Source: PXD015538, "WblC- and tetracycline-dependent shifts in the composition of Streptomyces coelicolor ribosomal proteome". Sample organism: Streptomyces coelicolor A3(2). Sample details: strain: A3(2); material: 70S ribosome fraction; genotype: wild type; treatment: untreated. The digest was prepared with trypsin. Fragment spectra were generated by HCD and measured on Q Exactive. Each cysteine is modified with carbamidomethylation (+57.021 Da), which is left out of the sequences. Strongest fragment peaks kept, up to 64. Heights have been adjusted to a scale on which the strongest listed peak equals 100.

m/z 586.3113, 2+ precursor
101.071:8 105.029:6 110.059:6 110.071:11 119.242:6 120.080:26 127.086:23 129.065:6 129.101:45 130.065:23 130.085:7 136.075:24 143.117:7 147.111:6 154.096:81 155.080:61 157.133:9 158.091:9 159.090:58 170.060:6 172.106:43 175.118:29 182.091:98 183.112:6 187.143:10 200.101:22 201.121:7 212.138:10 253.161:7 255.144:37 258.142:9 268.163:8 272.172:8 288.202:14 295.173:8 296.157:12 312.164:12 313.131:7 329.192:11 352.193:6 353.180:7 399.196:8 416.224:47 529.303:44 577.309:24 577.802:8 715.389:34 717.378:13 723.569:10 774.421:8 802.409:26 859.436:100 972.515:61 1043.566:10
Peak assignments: y1 at 175.118; y2 at 272.172; y3 at 329.192; y4 at 416.224; y5 at 529.303; y6 at 715.389; y7 at 802.409; y8 at 859.436; y9 at 972.515; y10 at 1043.566; b2 at 200.101; y1-17 at 158.091; y2-17 at 255.144; y3-17 at 312.164; y4-17 at 399.196; b2-18 at 182.091; b3-18 at 295.173; b3-17 at 296.157; b4-18 at 352.193; b4-17 at 353.180; a1 at 101.071; a2 at 172.106; precursor-18(2+) at 577.309; precursor-17(2+) at 577.802; GP-28 internal at 127.086; GP internal at 155.080; LS-18 internal at 183.112; LS internal at 201.121; IGS internal at 258.142; imm. W at 159.090
Sequence: QAIGSWLSGPR [firm]
Elemental formula: C52H82N16O15 | Theoretical neutral mass: 1170.6146 Da | Intensity explained: 70% | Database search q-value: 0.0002 | Protein: Integral membrane protein (SCO2197, Q9S2N9) | Protein positions: 5-15 | Taxon: Streptomyces coelicolor | Precursor neutral mass: 1170.608 Da